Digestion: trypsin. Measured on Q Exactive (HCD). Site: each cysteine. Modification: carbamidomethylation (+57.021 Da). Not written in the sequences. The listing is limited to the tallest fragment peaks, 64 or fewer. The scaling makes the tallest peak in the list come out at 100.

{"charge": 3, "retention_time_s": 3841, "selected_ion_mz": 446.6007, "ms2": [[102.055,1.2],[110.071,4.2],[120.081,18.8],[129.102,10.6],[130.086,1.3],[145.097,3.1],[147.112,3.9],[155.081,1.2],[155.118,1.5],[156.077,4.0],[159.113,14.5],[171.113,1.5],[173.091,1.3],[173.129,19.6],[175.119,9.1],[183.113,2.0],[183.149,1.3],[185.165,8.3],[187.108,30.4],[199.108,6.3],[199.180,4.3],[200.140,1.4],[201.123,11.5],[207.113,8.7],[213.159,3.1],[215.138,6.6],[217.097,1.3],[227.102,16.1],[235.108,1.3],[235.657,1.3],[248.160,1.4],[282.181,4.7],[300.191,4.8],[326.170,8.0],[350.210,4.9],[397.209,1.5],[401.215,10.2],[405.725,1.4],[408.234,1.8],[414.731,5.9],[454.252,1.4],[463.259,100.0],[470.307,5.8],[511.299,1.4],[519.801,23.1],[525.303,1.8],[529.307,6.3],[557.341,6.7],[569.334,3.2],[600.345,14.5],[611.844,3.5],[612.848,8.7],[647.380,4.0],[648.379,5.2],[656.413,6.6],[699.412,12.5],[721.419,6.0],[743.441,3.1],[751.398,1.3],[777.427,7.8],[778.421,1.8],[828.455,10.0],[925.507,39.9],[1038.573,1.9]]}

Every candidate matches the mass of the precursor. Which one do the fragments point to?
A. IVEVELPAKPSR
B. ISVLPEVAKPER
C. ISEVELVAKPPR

B, i.e. ISVLPEVAKPER.

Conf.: probable, 90%
Labelled peaks: y8++ at 463.259, y8 at 925.507, internal SV at 187.108, y9++ at 519.801, a2 at 173.129, internal PE at 227.102, internal SV-CO at 159.113, y5 at 600.345, y6 at 699.412, b2 at 201.123, y3 at 401.215, y7 at 828.455, y1 at 175.119, y11++ at 612.848, internal VL-CO at 185.165, internal PEV at 326.170, y4 at 529.307, internal PE-CO at 199.108, y7++ at 414.731, y6++ at 350.210, b3 at 300.191, b3-H2O at 282.181, y10++ at 569.334, internal VL at 213.159, b2-H2O at 183.113, internal PEVAK at 525.303, internal PEVA at 397.209, internal VA at 171.113, y4-H2O at 511.299, internal AK at 200.140, y7-H2O++ at 405.725, y8-H2O++ at 454.252, E immonium at 102.055